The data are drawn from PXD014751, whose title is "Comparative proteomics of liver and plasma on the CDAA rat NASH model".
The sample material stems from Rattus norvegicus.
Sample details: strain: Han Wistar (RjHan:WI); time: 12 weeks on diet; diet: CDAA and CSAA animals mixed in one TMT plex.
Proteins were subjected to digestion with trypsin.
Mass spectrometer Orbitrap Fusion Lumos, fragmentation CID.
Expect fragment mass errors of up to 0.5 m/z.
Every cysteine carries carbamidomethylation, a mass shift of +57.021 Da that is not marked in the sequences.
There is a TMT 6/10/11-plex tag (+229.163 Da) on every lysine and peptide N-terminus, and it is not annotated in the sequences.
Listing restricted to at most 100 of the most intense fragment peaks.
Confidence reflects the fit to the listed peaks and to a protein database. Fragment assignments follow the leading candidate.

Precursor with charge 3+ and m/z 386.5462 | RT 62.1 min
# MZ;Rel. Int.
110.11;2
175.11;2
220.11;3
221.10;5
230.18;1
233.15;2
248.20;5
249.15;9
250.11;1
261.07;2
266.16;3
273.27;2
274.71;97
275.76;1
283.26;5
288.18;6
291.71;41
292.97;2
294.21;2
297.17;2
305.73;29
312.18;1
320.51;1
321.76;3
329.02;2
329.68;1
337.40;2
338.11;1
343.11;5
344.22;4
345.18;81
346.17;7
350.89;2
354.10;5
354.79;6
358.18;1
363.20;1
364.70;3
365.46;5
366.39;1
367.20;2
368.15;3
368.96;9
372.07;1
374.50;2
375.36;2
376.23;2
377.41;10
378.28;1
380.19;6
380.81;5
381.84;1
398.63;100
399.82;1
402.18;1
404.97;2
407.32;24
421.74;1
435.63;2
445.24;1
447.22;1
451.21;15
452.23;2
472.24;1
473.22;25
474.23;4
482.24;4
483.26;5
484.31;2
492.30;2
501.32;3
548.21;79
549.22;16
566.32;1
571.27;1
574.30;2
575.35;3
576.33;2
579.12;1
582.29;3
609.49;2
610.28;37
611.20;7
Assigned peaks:
175.11 → y1
288.18 → y2
451.21 → y3
548.21 → y4
274.71 → y4++
407.32 → y6++
345.18 → b1
473.22 → b2
610.28 → b3
305.73 → b3++
492.30 → b6++
582.29 → a3
452.23 → y3 iso1
474.23 → b2 iso1
549.22 → y4 iso1
611.20 → b3 iso1
Peptide call: DQHPYLR
Reliability: very high
Modifications: only the fixed ones
Calculated mass: 1156.6192 Da
Error: -2.1 ppm
Explained intensity: 57%
Backbone bonds with an ion: 6 of 6
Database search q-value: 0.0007
Residues the ladder does not order: none